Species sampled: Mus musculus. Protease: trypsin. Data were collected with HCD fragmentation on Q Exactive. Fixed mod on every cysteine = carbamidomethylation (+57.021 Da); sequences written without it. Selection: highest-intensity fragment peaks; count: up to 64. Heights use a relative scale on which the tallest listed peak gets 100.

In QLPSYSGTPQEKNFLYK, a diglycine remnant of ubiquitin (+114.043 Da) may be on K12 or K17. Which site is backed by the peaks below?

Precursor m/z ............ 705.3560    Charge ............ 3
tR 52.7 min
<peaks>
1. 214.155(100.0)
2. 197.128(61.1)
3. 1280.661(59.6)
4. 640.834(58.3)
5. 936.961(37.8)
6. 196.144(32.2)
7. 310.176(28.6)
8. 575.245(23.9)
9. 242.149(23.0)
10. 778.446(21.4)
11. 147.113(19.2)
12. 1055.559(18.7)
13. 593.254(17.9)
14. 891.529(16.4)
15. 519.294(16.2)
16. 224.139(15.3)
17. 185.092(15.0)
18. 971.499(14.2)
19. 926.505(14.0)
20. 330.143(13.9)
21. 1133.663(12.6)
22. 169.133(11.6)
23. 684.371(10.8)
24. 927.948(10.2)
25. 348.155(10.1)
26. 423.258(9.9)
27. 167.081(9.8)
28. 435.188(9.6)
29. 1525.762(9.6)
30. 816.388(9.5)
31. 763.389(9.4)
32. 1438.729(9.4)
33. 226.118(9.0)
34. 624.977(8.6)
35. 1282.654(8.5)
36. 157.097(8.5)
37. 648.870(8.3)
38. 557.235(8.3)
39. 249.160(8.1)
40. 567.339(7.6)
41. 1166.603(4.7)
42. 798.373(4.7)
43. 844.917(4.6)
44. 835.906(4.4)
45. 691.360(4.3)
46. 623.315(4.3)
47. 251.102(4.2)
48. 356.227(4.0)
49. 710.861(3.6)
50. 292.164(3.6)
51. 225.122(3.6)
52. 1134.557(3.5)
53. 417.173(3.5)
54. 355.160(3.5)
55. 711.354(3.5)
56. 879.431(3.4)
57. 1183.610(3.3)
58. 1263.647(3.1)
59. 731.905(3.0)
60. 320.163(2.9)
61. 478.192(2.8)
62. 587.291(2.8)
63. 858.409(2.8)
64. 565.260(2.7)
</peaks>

With the modification on K12 there is a fit to y1 at 147.113, y2 at 310.176 and y3 at 423.258; with it on K17 there is not. Result: site K12, QLPSYSGTPQEK[+114.0429]NFLYK.

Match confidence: almost certain, 99%
Marked peaks: 214.155 a2; 1280.661 y9; 640.834 y9++; 936.961 y15++; 310.176 y2; 242.149 b2; 147.113 y1; 1055.559 y7; 593.254 internal PSYSGT; 224.139 b2-H2O; 185.092 internal PS; 926.505 y6; 330.143 internal PSY-H2O; 684.371 y5; 927.948 y15-H2O++; 348.155 internal PSY; 423.258 y3; 167.081 internal PS-H2O; 435.188 internal PSYS; 1525.762 y12; 816.388 b8-H2O; 763.389 y12++; 1438.729 y11; 226.118 internal PQ; 624.977 y15+++; 157.097 internal PS-CO; 844.917 y13++; 835.906 y13-H2O++; 691.360 y10++; 251.102 internal SY; 710.861 y11-H2O++; 292.164 y2-H2O; 225.122 b2-NH3; 355.160 internal PQE; 711.354 y11-NH3++; 879.431 y14-H2O++; 1183.610 y8; 1263.647 y9-NH3; 858.409 internal PQEK[+114.0429]NF